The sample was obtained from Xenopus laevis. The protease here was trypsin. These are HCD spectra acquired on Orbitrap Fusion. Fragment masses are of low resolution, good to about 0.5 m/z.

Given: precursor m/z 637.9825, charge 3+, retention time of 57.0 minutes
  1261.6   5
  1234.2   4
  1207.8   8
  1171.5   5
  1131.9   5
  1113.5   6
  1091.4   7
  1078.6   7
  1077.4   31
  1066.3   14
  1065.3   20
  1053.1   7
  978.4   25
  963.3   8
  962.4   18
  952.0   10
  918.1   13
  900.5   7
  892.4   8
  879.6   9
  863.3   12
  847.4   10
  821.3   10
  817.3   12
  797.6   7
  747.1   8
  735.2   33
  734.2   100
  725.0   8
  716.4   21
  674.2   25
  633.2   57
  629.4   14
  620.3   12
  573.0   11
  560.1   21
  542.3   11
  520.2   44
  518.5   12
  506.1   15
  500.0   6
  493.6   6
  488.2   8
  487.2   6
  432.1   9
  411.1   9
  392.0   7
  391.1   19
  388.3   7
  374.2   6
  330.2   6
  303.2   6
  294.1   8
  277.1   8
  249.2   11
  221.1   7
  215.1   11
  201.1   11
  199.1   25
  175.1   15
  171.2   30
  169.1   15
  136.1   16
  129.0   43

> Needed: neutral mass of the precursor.
1910.926 Da, which is the difference m/z − 1.00728 multiplied by 3.

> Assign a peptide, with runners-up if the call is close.
  FTKEPAFEDITLESER (99%)

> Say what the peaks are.
734.2 -> y6, 633.2 -> y5, 520.2 -> y4, 735.2 -> y6 13C, 674.2 -> b6, 1065.3 -> b9, 391.1 -> y3, 962.4 -> y8, 506.1 -> b4, 175.1 -> y1, 1066.3 -> b9 13C, 620.3 -> y10(2+), 847.4 -> y7, 821.3 -> b7, 411.1 -> b7(2+), 963.3 -> y8 13C, 488.2 -> b4-H2O, 1091.4 -> y9, 221.1 -> a2, 392.0 -> y3 13C

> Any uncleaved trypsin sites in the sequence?
1, on the C-terminal side of K3.

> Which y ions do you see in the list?
y1, y3, y4, y5, y6, y7, y8, y9 and y10.